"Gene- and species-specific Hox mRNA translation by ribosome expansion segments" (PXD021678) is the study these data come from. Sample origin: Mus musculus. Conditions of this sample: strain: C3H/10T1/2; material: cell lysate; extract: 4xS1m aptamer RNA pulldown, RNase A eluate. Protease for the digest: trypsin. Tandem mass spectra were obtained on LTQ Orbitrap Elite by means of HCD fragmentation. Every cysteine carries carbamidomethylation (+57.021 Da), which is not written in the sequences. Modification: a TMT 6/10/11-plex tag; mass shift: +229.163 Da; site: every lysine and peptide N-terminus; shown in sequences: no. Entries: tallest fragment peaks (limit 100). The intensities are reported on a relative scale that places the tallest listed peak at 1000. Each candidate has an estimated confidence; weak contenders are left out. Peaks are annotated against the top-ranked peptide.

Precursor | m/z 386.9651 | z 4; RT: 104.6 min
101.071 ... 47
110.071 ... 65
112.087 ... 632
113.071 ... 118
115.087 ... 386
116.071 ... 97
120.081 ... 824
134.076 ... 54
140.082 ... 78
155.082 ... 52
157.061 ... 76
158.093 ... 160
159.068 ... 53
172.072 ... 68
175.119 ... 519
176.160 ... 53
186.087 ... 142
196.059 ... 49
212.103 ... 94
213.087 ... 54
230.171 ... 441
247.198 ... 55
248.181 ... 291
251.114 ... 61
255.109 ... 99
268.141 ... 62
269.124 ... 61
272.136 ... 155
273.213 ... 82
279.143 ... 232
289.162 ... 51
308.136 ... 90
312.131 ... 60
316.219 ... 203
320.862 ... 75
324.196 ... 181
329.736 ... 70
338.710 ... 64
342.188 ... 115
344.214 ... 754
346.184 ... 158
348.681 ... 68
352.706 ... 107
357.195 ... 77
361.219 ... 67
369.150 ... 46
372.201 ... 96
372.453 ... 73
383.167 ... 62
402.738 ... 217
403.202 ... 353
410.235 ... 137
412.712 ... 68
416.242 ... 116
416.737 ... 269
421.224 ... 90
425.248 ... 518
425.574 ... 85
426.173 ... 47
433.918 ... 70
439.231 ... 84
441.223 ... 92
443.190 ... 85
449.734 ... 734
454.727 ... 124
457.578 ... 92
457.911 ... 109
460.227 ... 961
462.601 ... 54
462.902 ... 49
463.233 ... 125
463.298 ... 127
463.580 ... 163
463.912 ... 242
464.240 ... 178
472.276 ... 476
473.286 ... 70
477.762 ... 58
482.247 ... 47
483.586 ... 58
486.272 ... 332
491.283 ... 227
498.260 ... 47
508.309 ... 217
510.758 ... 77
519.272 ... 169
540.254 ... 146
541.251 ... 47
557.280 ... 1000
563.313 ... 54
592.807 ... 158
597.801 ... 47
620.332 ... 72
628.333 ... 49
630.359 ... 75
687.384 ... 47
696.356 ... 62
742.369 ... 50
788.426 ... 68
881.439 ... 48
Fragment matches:
y(1) 175.12
y(2) 289.16
y(3) 346.18
y(4) 403.20
y(5) 460.23
y(6) 557.28
y(6)^2 279.14
y(7)^2 357.20
y(8)^2 421.22
y(9)^2 449.73
b(1) 344.21
b(2) 491.28
b(3)^2 324.20
b(4)^2 352.71
b(5)^2 416.74
b(11)^3 457.58
y(1)-NH3 158.09
y(2)-NH3 272.14
y(6)-NH3 540.25
y(7)-NH3 696.36
y(7)-NH3^2 348.68
y(8)-NH3^2 412.71
y(9)-NH3 881.44
y(9)-NH3^2 441.22
y(10)-NH3^2 519.27
y(11)-NH3^2 592.81
b(3)-NH3 630.36
b(4)-NH3 687.38
b(6)-NH3^2 486.27
b(8)-NH3^2 563.31
b(10)-NH3^2 620.33
a(1) 316.22
internal-PG 155.08
internal-GN 172.07
internal-GQ 186.09
internal-PGG 212.10
internal-PGGG 269.12
internal-RGQ 342.19
internal-PGGGN 383.17
imm Q 101.07
imm R-NH3 112.09
imm F 120.08
intact tag 230.17
b(11)^3 M+1 457.91
Candidates:
1. NFRGQRPGGGNR (confidence 0.99)
Chemical formula: C61[13C]4H106N25[15N]O18
Calculated monoisotopic mass: 1543.8283 Da
Error: +1.9 ppm
Intensity explained: 63%
Backbone bonds with an ion: 11 of 11
Taxon: Mus musculus